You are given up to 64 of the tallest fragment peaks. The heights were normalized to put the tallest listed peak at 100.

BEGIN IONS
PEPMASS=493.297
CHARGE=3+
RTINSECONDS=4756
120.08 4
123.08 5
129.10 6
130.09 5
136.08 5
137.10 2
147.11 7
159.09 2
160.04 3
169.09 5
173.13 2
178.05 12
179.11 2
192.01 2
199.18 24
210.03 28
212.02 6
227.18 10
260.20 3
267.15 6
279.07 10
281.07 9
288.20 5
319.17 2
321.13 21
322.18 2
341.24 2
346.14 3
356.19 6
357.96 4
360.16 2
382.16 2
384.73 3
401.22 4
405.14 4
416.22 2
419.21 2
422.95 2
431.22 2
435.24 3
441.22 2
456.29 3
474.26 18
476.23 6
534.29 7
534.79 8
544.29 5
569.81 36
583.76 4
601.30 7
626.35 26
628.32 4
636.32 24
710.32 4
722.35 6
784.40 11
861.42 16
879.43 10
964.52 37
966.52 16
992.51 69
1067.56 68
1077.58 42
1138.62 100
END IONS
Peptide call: ILIATTNRTFSIK
Posterior probability: 0.99
Other candidates: -
Mods: none | Explained intensity: 33% | Cleavages seen: 6 of 12 | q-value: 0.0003 | Source protein: 3-beta hydroxysteroid dehydrogenase/isomerase domain-containing protein (CHLRE_12g518650v5, A8J664) | Protein positions: 337-349 | Measured neutral mass: 1476.869 Da
Identified fragments: 120.08 Imm-F, 129.10 y1-H2O, 130.09 y1-NH3, 147.11 y1, 199.18 a2, 227.18 b2, 260.20 y2, 534.29 y9²⁺, 534.79 y9²⁺+i, 569.81 y10²⁺, 626.35 y11²⁺, 966.52 y8, 1138.62 y10

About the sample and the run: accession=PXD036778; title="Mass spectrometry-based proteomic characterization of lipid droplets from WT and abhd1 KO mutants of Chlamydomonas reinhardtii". The sample originates from Chlamydomonas reinhardtii. Conditions of this sample: material: isolated lipid droplets; treatment: nitrogen starvation; genotype: abhd1-1 knockout. Proteins were cut into peptides with trypsin. Data were collected on Q Exactive HF.